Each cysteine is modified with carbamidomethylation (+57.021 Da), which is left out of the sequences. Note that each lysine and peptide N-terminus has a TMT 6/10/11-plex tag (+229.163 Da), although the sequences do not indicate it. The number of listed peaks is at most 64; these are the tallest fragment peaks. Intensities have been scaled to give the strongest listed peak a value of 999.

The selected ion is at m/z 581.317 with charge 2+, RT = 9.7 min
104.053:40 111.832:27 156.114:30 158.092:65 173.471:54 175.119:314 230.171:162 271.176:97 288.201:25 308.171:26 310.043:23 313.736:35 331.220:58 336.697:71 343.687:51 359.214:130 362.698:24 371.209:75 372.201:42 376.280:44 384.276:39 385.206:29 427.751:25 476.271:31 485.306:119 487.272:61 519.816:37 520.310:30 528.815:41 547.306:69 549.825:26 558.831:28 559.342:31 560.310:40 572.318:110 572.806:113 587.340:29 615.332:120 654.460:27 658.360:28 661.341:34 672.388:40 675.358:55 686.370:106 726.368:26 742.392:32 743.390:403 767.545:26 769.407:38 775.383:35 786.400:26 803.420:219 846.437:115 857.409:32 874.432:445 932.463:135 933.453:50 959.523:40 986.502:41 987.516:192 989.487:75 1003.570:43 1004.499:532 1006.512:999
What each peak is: 104.053 (immonium M), 158.092 (y(1)-NH3), 175.119 (y(1)), 230.171 (tag ion), 271.176 (y(2)-NH3), 288.201 (y(2)), 331.220 (a(1)), 359.214 (b(1)), 476.271 (y(4)), 487.272 (b(2)), 547.306 (y(5)), 572.318 (prec-H2O 2+), 572.806 (prec-NH3 2+), 587.340 (a(3)), 615.332 (b(3)), 675.358 (y(6)), 686.370 (b(4)), 726.368 (b(5)-NH3), 743.390 (b(5)), 786.400 (y(7)-NH3), 803.420 (y(7)), 846.437 (a(6)), 857.409 (b(6)-NH3), 874.432 (b(6)), 959.523 (a(7)), 987.516 (b(7))
Hits:
#1 EQQAGMLR [secure, 99%]
Modifications: only the fixed ones; Theoretical neutral mass: 1160.6175 Da; Cleavages seen: 7 of 7; Residues the ladder does not order: none

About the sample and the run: Sample source (organism): Chlamydomonas reinhardtii. Sample conditions: material: extracellular vesicles from culture medium. Proteins were subjected to digestion with trypsin. Instrument: Orbitrap Fusion, HCD.